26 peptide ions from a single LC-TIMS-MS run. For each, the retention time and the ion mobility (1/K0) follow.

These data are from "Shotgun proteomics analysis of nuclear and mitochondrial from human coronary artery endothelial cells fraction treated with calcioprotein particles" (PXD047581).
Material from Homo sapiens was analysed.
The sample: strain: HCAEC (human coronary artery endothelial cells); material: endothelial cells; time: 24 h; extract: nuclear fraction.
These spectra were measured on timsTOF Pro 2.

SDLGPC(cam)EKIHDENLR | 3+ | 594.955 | 14.0 min | 0.870
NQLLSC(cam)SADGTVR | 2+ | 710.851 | 17.2 min | 0.966
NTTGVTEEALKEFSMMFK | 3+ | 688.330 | 49.2 min | 0.853
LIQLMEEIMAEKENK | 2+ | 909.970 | 40.3 min | 1.152
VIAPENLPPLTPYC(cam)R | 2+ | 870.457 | 38.3 min | 1.087
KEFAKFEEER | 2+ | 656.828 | 18.2 min | 0.937
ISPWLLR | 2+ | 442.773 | 32.9 min | 0.791
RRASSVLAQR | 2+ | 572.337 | 17.9 min | 0.915
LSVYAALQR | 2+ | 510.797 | 25.6 min | 0.861
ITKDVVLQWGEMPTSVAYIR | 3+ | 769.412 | 43.9 min | 0.914
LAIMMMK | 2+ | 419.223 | 28.4 min | 0.753
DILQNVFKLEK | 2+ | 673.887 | 40.9 min | 1.011
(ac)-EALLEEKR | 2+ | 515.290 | 16.5 min | 0.864
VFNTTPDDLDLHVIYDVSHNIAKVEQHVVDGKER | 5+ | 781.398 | 47.7 min | 0.966
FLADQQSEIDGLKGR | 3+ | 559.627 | 22.5 min | 0.848
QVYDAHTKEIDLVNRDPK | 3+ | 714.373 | 15.9 min | 0.940
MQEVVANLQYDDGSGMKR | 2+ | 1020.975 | 23.2 min | 1.205
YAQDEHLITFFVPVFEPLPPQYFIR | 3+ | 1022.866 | 53.4 min | 1.043
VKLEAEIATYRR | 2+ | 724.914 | 16.5 min | 1.024
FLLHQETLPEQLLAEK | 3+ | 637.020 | 39.4 min | 0.843
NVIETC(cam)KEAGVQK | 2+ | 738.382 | 9.7 min | 0.991
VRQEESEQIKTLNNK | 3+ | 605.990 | 8.7 min | 0.880
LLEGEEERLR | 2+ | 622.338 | 14.9 min | 0.957
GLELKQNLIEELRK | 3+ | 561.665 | 29.7 min | 0.837
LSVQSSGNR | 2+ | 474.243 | 10.6 min | 0.791
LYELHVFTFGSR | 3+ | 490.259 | 37.9 min | 0.771